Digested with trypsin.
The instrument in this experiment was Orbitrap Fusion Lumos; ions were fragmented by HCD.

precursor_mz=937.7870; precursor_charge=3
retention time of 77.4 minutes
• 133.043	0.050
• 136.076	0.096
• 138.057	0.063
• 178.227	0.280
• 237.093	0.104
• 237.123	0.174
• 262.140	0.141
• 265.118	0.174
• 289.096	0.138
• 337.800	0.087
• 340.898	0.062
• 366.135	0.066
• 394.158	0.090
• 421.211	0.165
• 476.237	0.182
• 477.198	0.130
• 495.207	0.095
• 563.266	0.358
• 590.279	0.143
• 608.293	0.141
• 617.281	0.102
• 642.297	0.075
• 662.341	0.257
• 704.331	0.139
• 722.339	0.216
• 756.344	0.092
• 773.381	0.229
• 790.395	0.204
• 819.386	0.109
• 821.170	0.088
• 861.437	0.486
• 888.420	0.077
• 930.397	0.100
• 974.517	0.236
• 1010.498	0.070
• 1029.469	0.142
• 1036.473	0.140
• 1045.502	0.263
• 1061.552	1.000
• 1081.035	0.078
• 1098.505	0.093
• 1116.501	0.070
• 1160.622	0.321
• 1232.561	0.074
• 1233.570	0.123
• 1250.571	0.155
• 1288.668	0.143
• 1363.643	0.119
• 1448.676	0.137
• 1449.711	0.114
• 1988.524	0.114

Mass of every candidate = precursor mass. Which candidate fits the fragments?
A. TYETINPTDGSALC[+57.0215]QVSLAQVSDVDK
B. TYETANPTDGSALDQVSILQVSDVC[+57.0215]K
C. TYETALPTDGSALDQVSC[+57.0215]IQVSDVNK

A - TYETINPTDGSALC[+57.0215]QVSLAQVSDVDK. The counts of b and y ions that match are 20 for A, 4 for B and 3 for C.

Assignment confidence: 0.99
Assignments: 133.043 -> Imm-C(cam), 136.076 -> Imm-Y, 237.123 -> a2, 262.140 -> y2, 265.118 -> b2, 289.096 -> int C[+57.0215]Q, 394.158 -> b3, 476.237 -> y4, 477.198 -> b4-H2O, 495.207 -> b4, 563.266 -> y5, 590.279 -> b5-H2O, 608.293 -> b5, 662.341 -> y6, 704.331 -> b6-H2O, 722.339 -> b6, 773.381 -> y7-NH3, 790.395 -> y7, 819.386 -> b7, 861.437 -> y8, 974.517 -> y9, 1045.502 -> y20²⁺, 1061.552 -> y10, 1160.622 -> y11, 1232.561 -> b12-H2O, 1250.571 -> b12, 1288.668 -> y12, 1363.643 -> b13, 1448.676 -> y13